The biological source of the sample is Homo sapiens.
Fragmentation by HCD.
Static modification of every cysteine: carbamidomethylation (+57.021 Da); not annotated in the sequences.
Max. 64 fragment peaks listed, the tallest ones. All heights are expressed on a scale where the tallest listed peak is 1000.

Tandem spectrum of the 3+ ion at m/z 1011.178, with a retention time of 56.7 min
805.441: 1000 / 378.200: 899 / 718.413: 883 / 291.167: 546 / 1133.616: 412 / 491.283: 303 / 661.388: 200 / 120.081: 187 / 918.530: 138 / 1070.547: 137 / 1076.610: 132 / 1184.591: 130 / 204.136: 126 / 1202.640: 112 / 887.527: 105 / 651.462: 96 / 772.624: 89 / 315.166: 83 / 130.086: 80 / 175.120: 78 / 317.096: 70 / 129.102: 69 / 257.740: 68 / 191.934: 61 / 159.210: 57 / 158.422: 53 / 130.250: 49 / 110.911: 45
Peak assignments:
m/z 120.08: imm F
m/z 129.10: y1-18
m/z 130.09: y1-17
m/z 204.14: y2
m/z 291.17: y3
m/z 315.17: LSGG internal
m/z 378.20: y4
m/z 491.28: y5
m/z 661.39: y7
m/z 718.41: y8
m/z 805.44: y9
m/z 918.53: y10
m/z 1076.61: y12
m/z 1133.62: y13
m/z 1202.64: y14-18
First choice: GLSVMQGPYSETASFAALSGGTLSGGILSSGK via the M+1 peak 90%
Modified residues: none | Chemical formula: C131H212N34O46S | Bond coverage: 10 of 31 | Order not fixed by the main ion series: G1-S19, G21-T22, G26-I27, G31-K32